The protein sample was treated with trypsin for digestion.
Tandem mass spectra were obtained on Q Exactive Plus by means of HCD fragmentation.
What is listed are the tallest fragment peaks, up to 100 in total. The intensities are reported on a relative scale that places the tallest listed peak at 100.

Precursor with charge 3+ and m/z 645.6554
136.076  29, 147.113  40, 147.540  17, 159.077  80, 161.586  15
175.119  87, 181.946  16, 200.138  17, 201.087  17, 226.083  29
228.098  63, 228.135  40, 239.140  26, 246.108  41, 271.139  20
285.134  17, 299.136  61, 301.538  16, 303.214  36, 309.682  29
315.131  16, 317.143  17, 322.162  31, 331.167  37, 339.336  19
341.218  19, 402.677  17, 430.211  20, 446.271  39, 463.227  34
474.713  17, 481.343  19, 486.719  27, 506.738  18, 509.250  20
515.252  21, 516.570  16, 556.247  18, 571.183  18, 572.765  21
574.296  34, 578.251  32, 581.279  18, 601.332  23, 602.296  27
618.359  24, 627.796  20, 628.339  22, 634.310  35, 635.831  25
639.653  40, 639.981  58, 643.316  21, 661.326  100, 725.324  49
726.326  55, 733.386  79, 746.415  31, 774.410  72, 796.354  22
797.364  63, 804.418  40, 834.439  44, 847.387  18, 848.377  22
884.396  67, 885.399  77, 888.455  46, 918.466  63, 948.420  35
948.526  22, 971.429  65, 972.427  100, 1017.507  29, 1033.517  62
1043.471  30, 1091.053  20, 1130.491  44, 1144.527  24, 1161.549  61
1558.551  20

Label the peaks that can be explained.
175.119 is y1, 303.214 is y2, 618.359 is y5, 309.682 is y5²⁺, 733.386 is y6, 804.418 is y7, 918.466 is y8, 1161.549 is y10, 581.279 is y10²⁺, 574.296 is b5, 661.326 is b6, 331.167 is b6²⁺, 774.410 is b7, 888.455 is b8, 1017.507 is b9, 509.250 is b9²⁺, 601.332 is y5-NH3, 515.252 is y9-H2O²⁺, 1144.527 is y10-NH3, 572.765 is y10-NH3²⁺, 643.316 is b6-H2O, 322.162 is b6-H2O²⁺, 746.415 is a7, 639.653 is prec-H2O³⁺, 639.981 is prec-NH3³⁺, 315.131 is internal ENA

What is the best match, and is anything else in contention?
RTSTQSINENADSVEKR, 99%

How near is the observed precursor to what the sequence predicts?
Theory gives m/z 645.6557; the error is then -0.5 ppm.

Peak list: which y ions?
y1, y2, y5, y6, y7, y8 and y10.